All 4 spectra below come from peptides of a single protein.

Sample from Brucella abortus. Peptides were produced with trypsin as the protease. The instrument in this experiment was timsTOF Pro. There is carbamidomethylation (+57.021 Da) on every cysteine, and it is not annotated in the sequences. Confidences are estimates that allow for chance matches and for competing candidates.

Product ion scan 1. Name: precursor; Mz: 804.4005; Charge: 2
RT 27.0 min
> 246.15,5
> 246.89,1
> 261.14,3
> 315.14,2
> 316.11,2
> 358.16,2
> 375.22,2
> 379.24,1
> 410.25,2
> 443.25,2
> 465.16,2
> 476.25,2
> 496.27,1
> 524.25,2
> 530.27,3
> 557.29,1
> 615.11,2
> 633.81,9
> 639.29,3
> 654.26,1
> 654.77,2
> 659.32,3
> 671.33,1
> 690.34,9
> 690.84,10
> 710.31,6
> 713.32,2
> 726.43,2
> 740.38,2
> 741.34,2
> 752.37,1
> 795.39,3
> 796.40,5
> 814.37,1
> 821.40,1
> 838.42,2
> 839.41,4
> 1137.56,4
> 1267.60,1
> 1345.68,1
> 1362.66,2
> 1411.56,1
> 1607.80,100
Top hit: EVLEADLKGEYDAR
P(correct): 99%
Peak annotations: 246.15 [y(2)]; 316.11 [internal-EAD]; 465.16 [internal-GEYD]; 476.25 [y(8)(2+)]; 524.25 [y(4)]; 633.81 [y(11)(2+)]; 639.29 [b(6)-18]; 690.34 [y(12)(2+)]; 690.84 [y(12)(2+) M+1]; 710.31 [y(6)]; 752.37 [b(7)-18]; 795.39 [p-18(2+)]; 838.42 [y(7)]; 1137.56 [y(10)]; 1362.66 [b(12)]; 1607.80 [p]

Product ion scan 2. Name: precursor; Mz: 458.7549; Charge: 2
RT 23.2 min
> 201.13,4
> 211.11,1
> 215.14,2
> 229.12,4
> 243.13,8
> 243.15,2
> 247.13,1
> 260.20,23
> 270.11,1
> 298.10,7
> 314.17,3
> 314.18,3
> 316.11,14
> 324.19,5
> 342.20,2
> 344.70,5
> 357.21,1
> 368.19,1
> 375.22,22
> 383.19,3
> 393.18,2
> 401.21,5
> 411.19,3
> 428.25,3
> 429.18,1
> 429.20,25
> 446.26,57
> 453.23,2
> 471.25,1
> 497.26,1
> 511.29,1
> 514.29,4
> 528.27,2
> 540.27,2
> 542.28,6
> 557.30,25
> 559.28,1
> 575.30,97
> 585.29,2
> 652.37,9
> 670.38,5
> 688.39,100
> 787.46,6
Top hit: EVLEADLK
P(correct): 99%
Peak annotations: 201.13 [a(2)]; 211.11 [b(2)-18]; 229.12 [b(2)]; 243.13 [internal-LE]; 260.20 [y(2)]; 298.10 [internal-EAD-18]; 316.11 [internal-EAD]; 324.19 [b(3)-18]; 342.20 [b(3)]; 344.70 [y(6)(2+)]; 357.21 [y(3)-18]; 375.22 [y(3)]; 428.25 [y(4)-18]; 429.20 [internal-LEAD]; 446.26 [y(4)]; 453.23 [b(4)-18]; 471.25 [b(4)]; 514.29 [a(5)]; 542.28 [b(5)]; 557.30 [y(5)-18]; 575.30 [y(5)]; 670.38 [y(6)-18]; 688.39 [y(6)]; 787.46 [y(7)]

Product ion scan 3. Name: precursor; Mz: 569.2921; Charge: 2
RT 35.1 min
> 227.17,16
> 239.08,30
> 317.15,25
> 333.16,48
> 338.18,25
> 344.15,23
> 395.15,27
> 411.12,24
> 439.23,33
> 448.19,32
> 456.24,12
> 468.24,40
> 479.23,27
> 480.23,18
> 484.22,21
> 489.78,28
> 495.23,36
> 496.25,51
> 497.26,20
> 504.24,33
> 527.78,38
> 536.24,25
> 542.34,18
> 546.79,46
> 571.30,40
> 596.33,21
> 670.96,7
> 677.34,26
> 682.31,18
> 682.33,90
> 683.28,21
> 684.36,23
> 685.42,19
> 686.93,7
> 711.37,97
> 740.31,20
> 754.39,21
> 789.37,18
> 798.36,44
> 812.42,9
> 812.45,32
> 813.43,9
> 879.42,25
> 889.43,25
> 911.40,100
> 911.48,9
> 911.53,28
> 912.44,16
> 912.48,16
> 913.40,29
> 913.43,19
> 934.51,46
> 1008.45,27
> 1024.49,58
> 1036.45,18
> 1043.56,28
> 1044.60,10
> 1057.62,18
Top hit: LLNDWGYTR
P(correct): 99%
Peak annotations: 227.17 [b(2)]; 333.16 [y(5)-17(2+)]; 439.23 [y(3)]; 456.24 [b(4)]; 479.23 [y(4)-17]; 496.25 [y(4)]; 682.33 [y(5)]; 911.40 [y(7)]; 1024.49 [y(8)]

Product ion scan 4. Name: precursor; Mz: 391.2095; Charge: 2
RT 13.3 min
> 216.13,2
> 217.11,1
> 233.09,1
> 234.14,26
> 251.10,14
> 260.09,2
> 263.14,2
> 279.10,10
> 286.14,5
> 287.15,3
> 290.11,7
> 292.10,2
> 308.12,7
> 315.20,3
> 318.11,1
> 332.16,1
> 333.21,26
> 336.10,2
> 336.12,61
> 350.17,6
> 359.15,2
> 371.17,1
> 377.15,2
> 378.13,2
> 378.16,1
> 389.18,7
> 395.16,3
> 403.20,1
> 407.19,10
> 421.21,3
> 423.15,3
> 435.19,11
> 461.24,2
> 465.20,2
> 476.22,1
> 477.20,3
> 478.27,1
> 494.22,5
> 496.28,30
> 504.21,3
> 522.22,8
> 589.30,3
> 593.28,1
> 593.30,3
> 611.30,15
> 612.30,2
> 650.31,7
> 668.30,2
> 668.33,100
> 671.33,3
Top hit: LGDYVSK
P(correct): 99%
Peak annotations: 216.13 [y(2)-18]; 234.14 [y(2)]; 251.10 [internal-DY-28]; 279.10 [internal-DY]; 286.14 [b(3)]; 315.20 [y(3)-18]; 332.16 [internal-YVS-18]; 333.21 [y(3)]; 336.12 [internal-GDY]; 350.17 [internal-YVS]; 435.19 [internal-GDYV]; 478.27 [y(4)-18]; 496.28 [y(4)]; 593.30 [y(5)-18]; 611.30 [y(5)]; 650.31 [y(6)-18]; 668.33 [y(6)]

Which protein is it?
Bacterioferritin (bfr, F8WJU0).

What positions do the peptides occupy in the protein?
LLNDWGYTR (31-39), EVLEADLK (85-92), EVLEADLKGEYDAR (85-98), LGDYVSK (111-117).

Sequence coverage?
30 of 161 residues (19%).